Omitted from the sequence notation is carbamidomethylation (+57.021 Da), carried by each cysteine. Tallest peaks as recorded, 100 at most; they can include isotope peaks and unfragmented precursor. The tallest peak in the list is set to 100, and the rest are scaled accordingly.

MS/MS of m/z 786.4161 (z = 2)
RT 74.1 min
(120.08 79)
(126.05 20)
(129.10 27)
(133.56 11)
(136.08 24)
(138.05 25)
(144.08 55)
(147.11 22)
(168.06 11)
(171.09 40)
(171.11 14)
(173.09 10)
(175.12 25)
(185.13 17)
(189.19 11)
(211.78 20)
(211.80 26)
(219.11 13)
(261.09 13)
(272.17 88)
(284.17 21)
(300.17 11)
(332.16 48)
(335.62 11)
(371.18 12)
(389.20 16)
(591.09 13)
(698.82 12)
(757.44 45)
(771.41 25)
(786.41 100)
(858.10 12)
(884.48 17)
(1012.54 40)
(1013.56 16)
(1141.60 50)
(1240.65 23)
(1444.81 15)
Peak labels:
m/z 175.12: y1 +R
m/z 272.17: y2 +P
m/z 771.41: y7
m/z 884.48: y8 +L
m/z 1012.54: y9 +Q
m/z 1141.60: y10 +E
m/z 1240.65: y11 +V
m/z 185.13: b2 +AL
m/z 332.16: b3 +M(+15.99)
m/z 786.41: parent++
Interpretation: ALM(+15.99)VEQLNNTAVPR
Assignment confidence: very high
Alternative assignments: nothing close
Modifications: oxidation on M3
Precursor error: +2.5 ppm
Matched intensity: 42%
Residues whose order the peaks leave open: A1-L2, N8-V12

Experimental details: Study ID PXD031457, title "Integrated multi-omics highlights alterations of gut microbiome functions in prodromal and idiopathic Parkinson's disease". Sample details: organism: human gut metagenome; material: feces; clinical group: idiopathic REM sleep behaviour disorder. The digest was prepared with trypsin. The experiment used Q Exactive HF as its mass spectrometer.